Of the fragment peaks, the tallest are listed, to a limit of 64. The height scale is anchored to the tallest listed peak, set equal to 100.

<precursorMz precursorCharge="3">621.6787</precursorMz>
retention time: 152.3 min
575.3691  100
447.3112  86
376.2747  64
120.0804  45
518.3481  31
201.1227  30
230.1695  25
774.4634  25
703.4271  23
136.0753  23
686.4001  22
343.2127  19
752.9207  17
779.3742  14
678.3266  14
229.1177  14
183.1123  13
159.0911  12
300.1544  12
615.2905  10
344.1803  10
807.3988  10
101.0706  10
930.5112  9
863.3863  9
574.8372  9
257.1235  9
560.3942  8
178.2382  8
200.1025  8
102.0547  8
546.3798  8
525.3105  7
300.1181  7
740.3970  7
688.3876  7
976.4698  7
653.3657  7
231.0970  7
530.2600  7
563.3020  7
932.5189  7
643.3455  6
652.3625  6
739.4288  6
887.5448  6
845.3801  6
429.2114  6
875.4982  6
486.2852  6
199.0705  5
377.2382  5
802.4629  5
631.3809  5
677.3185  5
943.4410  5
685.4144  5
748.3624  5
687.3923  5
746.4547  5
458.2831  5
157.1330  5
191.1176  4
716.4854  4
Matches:
- EVAFWTELLAQGAAK[TMT6plex] - 0.99
Mods: a TMT 6/10/11-plex tag on K15
Calculated monoisotopic mass: 1862.0141 Da
Bonds covered: 10 of 14
Precursor neutral mass: 1862.014 Da
Residues the ladder does not order: E1-V2, F4-E7
Fragment ions:
575.3691  100 [y4]
447.3112  86 [y2]
376.2747  64 [y1]
120.0804  45 [Imm-F]
518.3481  31 [y3]
201.1227  30 [a2]
230.1695  25 [whole tag]
774.4634  25 [y6]
703.4271  23 [y5]
136.0753  23 [unknown]
686.4001  22 [y5-17]
343.2127  19 [unknown]
752.9207  17 [unknown]
779.3742  14 [unknown]
678.3266  14 [unknown]
229.1177  14 [b2]
183.1123  13 [unknown]
159.0911  12 [Imm-W]
300.1544  12 [b3]
615.2905  10 [b5-18]
344.1803  10 [int TEL]
807.3988  10 [unknown]
101.0706  10 [Imm-Q]
930.5112  9 [unknown]
863.3863  9 [b7]
574.8372  9 [unknown]
257.1235  9 [int AQG]
560.3942  8 [unknown]
178.2382  8 [unknown]
200.1025  8 [int AQ]
102.0547  8 [a1]
546.3798  8 [unknown]
525.3105  7 [unknown]
300.1181  7 [unknown]
740.3970  7 [unknown]
688.3876  7 [unknown]
976.4698  7 [b8]
653.3657  7 [unknown]
231.0970  7 [int TE]
530.2600  7 [int WTEL]
563.3020  7 [unknown]
932.5189  7 [unknown]
643.3455  6 [unknown]
652.3625  6 [unknown]
739.4288  6 [unknown]
887.5448  6 [y7]
845.3801  6 [b7-18]
429.2114  6 [b4-18]
875.4982  6 [unknown]
486.2852  6 [unknown]
199.0705  5 [unknown]
377.2382  5 [unknown]
802.4629  5 [unknown]
631.3809  5 [unknown]
677.3185  5 [unknown]
943.4410  5 [unknown]
685.4144  5 [unknown]
748.3624  5 [unknown]
687.3923  5 [unknown]
746.4547  5 [unknown]
458.2831  5 [unknown]
157.1330  5 [unknown]
191.1176  4 [unknown]
716.4854  4 [unknown]

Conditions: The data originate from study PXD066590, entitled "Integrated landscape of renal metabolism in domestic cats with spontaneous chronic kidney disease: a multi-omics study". The sample comes from Felis catus. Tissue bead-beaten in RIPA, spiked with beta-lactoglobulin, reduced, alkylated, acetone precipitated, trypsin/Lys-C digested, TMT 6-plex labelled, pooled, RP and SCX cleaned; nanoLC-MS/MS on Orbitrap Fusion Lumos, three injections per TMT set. Conditions of this sample: material: kidney cortex. Proteins were subjected to digestion with trypsin. Instrument: Orbitrap Fusion Lumos.